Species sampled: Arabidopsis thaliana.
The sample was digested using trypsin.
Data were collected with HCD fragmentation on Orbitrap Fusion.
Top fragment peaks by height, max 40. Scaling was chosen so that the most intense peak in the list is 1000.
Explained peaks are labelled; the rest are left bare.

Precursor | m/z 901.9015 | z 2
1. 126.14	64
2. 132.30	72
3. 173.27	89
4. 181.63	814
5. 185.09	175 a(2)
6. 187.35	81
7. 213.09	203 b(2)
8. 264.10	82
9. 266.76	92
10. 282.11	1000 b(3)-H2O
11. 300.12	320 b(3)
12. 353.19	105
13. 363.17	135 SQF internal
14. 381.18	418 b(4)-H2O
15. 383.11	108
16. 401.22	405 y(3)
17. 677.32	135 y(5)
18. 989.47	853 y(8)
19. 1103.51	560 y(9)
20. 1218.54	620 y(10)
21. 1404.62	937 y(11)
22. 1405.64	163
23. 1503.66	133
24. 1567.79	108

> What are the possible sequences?
DPSVWDNPSQFEPER
How sure: 99%
Not ruled out: -